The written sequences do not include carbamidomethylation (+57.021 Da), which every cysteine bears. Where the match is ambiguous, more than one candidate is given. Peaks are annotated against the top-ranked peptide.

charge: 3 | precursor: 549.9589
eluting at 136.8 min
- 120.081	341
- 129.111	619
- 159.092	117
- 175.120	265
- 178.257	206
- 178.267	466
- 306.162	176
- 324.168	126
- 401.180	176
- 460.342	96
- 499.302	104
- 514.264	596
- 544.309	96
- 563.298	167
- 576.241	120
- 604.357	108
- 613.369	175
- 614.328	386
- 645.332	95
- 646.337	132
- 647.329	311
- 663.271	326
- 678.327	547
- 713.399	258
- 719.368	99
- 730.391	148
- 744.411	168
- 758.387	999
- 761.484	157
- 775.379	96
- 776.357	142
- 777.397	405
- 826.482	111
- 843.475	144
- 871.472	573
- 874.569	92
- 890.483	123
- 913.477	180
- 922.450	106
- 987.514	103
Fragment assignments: 175.120 y(1) | 563.298 y(4) | 678.327 y(5) | 777.397 y(6) | 890.483 y(7) | 401.180 b(3) | 514.264 b(4) | 306.162 b(5)²⁺ | 758.387 b(6) | 871.472 b(7) | 499.302 y(4)-CH4SO | 614.328 y(5)-CH4SO | 713.399 y(6)-CH4SO | 826.482 y(7)-CH4SO | 730.391 a(6) | 843.475 a(7) | 120.081 imm F
Proposed peptide: REDIPFLVDQLM[+15.9949]R
Conf.: 99%
Runners-up: none found
Calculated monoisotopic mass: 1646.8450 Da | Matched intensity: 57% | Cleavages seen: 8 of 12 | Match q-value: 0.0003 | Observed mass: 1646.855 Da | Order not fixed by the main ion series: R1-D3, Q10-M12

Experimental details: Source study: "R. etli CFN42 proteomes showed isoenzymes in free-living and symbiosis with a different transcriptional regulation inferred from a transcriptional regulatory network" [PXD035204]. The sample was prepared from Rhizobium etli CFN 42. Experimental condition: strain: CFN42; material: bacteroids from root nodules; setting: symbiosis with Phaseolus vulgaris; time: 18 days post-inoculation. Digestion was done with trypsin. Spectra were recorded on LTQ using HCD fragmentation.